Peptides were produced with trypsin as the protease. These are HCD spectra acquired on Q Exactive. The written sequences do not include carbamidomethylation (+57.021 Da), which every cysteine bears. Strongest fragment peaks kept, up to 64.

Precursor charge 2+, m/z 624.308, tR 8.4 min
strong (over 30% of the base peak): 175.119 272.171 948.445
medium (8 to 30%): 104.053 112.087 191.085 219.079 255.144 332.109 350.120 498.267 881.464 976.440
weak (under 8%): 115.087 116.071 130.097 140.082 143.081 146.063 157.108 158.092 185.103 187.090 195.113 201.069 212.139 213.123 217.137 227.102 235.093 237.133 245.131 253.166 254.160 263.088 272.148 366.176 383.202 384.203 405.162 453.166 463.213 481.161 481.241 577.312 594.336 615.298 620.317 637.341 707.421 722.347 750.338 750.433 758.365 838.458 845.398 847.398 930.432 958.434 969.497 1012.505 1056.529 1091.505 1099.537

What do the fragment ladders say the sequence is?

The precursor m/z of 624.308 at charge 2+ translates to a neutral mass of 1246.601 Da.

The y-ion series, read from the C-terminus, with a start of 19.018 (water plus a proton):
y1 175.119: +156.101 = R
y2 272.171: +97.052 = P
y4 498.267: +226.096 = a gap (could be E + P, in either order)
From the last y ion to the intact peptide (MH+): 749.34 = a gap, left open

b-ion ladder, read starting at the N-terminus, from a single proton (1.007):
b2 219.079: +218.072 = a gap (could be A + M(+15.99), or M + S, in either order)
b3 350.120: +131.041 = M
b4 481.161: +131.041 = M
b6 750.338: +269.177 = a gap (could be L/I + R, in either order)
b7 847.398: +97.060 = P
b8 976.440: +129.042 = E
Subtracting water and the last b ion from MH+: 253.16 = a gap (could be P + R, in either order)

Reading, N- to C-terminus: <218.072>MM<269.177>PEPR (unresolved stretches are given as masses).

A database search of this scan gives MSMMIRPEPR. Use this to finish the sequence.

218.072 = MS (calculated 218.073)
269.177 = IR (calculated 269.185)
Total: 1246.598 Da calculated, 1246.601 Da from the precursor.

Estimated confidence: 99%
Ion assignments:
m/z 272.17: y2+
m/z 175.12: y1+
m/z 948.45: a8+
m/z 104.05: imm(M)
m/z 976.44: b8+
m/z 350.12: b3+
m/z 332.11: b3-H2O+
m/z 255.14: y2-NH3+
m/z 219.08: b2+
m/z 498.27: y4+
m/z 191.09: a2+
m/z 881.46: y7-NH3+
m/z 112.09: imm(R-NH3)
m/z 254.16: y2-H2O+
m/z 1099.54: y9-NH3+
m/z 637.34: y5-NH3+
m/z 750.34: b6+
m/z 158.09: y1-NH3+
m/z 1012.51: y8-NH3+
m/z 481.16: b4+
m/z 201.07: b2-H2O+
m/z 217.14: internal MI-CO
m/z 847.40: b7+
m/z 157.11: y1-H2O+
m/z 263.09: internal MM
m/z 227.10: internal PE
m/z 722.35: a6+
m/z 481.24: y4-NH3+
m/z 235.09: internal MM-CO
m/z 615.30: prec-H2O++
m/z 245.13: internal MI
m/z 453.17: a4+
m/z 383.20: y3-H2O+
m/z 958.43: b8-H2O+